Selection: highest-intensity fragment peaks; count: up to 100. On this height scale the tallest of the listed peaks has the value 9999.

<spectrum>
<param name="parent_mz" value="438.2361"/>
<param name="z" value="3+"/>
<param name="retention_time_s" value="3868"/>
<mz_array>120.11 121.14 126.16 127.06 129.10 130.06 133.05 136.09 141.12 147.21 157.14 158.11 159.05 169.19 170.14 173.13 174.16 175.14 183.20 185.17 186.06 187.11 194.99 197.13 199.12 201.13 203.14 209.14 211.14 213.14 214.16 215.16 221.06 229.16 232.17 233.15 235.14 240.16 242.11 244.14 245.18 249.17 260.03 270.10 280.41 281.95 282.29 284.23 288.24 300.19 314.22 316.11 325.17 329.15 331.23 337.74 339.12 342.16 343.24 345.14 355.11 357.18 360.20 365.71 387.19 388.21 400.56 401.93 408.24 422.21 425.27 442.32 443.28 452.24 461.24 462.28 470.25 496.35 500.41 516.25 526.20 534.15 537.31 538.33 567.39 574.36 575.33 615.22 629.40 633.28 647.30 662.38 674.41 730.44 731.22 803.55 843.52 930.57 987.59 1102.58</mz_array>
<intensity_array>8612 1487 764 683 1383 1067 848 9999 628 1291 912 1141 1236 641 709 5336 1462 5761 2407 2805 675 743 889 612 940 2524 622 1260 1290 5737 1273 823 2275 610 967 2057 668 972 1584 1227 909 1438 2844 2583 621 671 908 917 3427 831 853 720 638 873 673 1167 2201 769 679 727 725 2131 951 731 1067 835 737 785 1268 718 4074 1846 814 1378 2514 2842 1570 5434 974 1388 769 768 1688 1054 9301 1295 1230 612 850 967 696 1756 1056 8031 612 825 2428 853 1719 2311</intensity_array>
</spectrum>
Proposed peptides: {"LPDGSLYAAHLR": "secure, 99%"}
Mods: none
Elemental formula: C59H93N17O17
Calculated mass: 1311.6935 Da
Precursor error: -5.4 ppm
Share of listed intensity explained: 41%
Backbone bonds with an ion: 10 of 11
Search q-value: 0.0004
Order taken from the database: L1-P2
Peak assignments:
175.14  y1+
288.24  y2+
425.27  y3+
213.14  y3++
496.35  y4+
567.39  y5+
284.23  y5++
730.44  y6+
365.71  y6++
843.52  y7+
422.21  y7++
930.57  y8+
987.59  y9+
1102.58  y10+
211.14  b2+
470.25  b5+
157.14  y1-H2O+
158.11  y1-NH3+
408.24  y3-NH3+
452.24  b5-H2O+
183.20  a2+
136.09  immonium Y

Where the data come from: The biological source of the sample is Prymnesium parvum. Sample details: strain: 12B1; material: lyophilized cell pellet; extract: tryptic peptides (urea/SDS lysate). Proteins were cut into peptides with trypsin. Acquisition details: instrument Orbitrap Fusion, fragmentation HCD. Expect fragment mass errors of up to 0.5 m/z.